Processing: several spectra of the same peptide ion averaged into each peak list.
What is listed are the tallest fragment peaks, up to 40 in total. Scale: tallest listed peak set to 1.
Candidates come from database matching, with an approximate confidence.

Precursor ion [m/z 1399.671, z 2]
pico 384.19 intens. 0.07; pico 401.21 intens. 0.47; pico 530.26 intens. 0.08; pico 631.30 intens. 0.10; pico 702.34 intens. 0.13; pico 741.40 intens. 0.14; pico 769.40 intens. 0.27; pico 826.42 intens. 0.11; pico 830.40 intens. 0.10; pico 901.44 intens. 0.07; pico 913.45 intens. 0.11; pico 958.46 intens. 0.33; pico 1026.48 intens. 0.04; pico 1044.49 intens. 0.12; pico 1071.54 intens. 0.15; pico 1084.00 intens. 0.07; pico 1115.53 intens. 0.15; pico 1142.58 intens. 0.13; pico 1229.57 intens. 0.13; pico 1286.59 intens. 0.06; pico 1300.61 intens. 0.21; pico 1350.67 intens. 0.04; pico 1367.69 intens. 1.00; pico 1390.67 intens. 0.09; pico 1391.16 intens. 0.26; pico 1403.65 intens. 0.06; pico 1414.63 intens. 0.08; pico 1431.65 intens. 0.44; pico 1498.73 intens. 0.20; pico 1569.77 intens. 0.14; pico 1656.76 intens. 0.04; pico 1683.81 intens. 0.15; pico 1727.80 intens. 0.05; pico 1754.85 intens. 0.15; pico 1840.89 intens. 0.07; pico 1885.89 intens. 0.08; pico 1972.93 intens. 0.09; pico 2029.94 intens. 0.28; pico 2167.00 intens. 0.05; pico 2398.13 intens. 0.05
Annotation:
mz,ion
401.21,y3
530.26,y4
631.30,y5
702.34,y6
830.40,y7
901.44,y8
958.46,y9
1071.54,y10
1142.58,y11
1367.69,y13
1498.73,y14
1569.77,y15
1683.81,y16
1754.85,y17
1885.89,y18
1972.93,y19
2029.94,y20
2167.00,y21
1084.00,y21++
1286.59,y25++
769.40,b7
826.42,b8
913.45,b9
1044.49,b10
1115.53,b11
1229.57,b12
1300.61,b13
1431.65,b14
1656.76,b16
1727.80,b17
1840.89,b18
2398.13,b24
384.19,y3-NH3
1350.67,y13-NH3
1026.48,b10-H2O
1414.63,b14-NH3
741.40,a7
1403.65,a14
1390.67,precursor-H2O++
1391.16,precursor-NH3++
Best match: LLGSFNHGSMANAMPQALGAQATEPER
Estimated probability: 99%
Modifications: none | Organism: Escherichia coli | Order taken from the database: G3-N6, P15-Q16, P25-R27

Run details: Origin (species): Escherichia coli. How were the ions fragmented? By HCD.